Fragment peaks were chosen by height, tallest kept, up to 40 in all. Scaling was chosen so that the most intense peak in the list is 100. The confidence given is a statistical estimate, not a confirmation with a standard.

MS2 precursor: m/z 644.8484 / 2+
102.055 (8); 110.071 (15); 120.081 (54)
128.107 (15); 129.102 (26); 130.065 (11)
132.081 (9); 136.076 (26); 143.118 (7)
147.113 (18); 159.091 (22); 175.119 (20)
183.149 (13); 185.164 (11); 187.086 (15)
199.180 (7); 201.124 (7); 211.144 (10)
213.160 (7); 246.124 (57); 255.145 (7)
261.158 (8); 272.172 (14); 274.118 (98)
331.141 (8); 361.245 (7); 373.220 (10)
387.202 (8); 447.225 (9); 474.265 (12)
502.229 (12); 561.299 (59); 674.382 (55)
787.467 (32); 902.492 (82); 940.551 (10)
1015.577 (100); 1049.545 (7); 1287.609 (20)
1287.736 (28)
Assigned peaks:
159.091  W immonium
175.119  y1
201.124  int(LS)
246.124  a2
255.145  y2-NH3
272.172  y2
274.118  b2
373.220  y3
387.202  b3
474.265  y4
502.229  b4
561.299  y5
674.382  y6
787.467  y7
902.492  y8
1015.577  y9
Peptide candidates:
  SWLDLLSTTPR - 99%
Calculated monoisotopic mass: 1287.6823 Da
Error: -0.0 ppm
Backbone bonds with an ion: 9 of 10
Order taken from the database: S1-W2

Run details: Source organism: Nicotiana benthamiana. Recorded for this sample: material: leaf nuclear fractions and isolated Cajal bodies; extract: fluorescence-activated sorted nuclei and particles, crosslink reversed; method: label-free, Orbitrap Exploris 480, top20 HCD; pooled peak list. Digestion of the proteins employed trypsin. The software merged each recognised isotope cluster into one peak at charge 1.